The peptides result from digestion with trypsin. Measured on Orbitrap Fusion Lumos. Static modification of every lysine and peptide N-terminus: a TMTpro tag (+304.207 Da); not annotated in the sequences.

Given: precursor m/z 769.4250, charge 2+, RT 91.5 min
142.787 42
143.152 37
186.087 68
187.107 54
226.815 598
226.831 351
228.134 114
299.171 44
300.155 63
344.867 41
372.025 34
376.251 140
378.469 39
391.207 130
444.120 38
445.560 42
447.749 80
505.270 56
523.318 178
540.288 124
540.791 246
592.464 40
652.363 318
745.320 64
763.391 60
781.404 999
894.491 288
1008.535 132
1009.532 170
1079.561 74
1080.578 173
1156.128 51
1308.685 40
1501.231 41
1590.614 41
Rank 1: AFQ[Deamidated]ELNAIDVL (0.99)
PTMs: deamidation on Q3
Chemical formula: C64[13C]7H113N13[15N]2O22
Monoisotopic mass: 1536.8360 Da
Cleavages seen: 7 of 10
Measured neutral mass: 1536.835 Da
Order not fixed by the main ion series: I8-L11
Assignments:
376.251 b1 +A
523.318 b2 +F
652.363 b3 +Q[Deamidated]
781.404 b4 +E
894.491 b5 +L
1008.535 b6 +N
1079.561 b7 +A
763.391 b4-18
186.087 int(NA)
228.134 int(LN)
299.171 int(LNA)
300.155 int(AID)